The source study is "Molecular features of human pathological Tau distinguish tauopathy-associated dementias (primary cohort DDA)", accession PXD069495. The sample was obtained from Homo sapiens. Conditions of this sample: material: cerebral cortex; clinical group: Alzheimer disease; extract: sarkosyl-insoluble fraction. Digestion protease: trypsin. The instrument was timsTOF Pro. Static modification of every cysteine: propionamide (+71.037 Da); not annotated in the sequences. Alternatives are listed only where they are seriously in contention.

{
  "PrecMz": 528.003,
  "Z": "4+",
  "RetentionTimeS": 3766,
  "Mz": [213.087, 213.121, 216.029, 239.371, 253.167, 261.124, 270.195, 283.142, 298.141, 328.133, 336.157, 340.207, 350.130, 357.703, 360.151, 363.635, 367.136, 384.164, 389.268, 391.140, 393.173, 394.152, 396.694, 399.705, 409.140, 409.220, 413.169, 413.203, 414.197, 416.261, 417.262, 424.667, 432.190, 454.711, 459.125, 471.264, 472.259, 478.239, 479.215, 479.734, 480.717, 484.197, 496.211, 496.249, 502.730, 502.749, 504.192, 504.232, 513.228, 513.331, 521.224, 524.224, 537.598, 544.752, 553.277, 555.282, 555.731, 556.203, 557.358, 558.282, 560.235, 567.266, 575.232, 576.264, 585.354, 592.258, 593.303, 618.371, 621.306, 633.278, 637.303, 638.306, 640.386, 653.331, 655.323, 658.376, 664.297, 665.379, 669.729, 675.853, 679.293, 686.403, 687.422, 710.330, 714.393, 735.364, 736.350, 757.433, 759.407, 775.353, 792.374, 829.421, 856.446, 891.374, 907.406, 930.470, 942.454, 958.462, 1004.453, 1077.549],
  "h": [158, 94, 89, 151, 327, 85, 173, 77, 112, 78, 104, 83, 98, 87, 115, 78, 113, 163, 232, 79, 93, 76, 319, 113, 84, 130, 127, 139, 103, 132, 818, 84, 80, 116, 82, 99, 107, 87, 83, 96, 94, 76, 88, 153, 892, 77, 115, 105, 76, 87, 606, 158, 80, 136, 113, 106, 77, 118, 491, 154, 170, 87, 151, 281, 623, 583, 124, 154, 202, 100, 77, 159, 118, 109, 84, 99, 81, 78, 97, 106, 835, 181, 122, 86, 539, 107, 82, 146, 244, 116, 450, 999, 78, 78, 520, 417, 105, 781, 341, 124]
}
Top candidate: LRFPAEDEFPDLSAHNNH - very high, 99%
PTMs: none
Chemical formula: C93H133N27O30
Matched intensity: 64%
Cleavages seen: 13 of 17
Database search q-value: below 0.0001
Source protein: Creatine kinase B-type (CKB, P12277)
Protein's organism: Homo sapiens
Cleavage: one end was not made by the enzyme
Residues whose order the peaks leave open: L1-R2, P4-A5, N16-H18
Fragment assignments: 384.164 y3; 521.224 y4; 592.258 y5; 679.293 y6; 792.374 y7; 396.694 y7^2; 907.406 y8; 1004.453 y9; 502.730 y9^2; 576.264 y10^2; 270.195 b2; 417.262 b3; 585.354 b5; 714.393 b6; 357.703 b6^2; 829.421 b7; 958.462 b8; 479.734 b8^2; 553.277 b9^2; 367.136 y3-NH3; 504.192 y4-NH3; 575.232 y5-NH3; 775.353 y7-NH3; 567.266 y10-H2O^2; 253.167 b2-NH3; 544.752 b9-NH3^2; 389.268 a3; 557.358 a5; 686.403 a6; 930.470 a8; 213.087 PD internal; 298.141 PAE internal; 409.220 LSAH internal; 413.169 PAED internal; 413.203 PDLS internal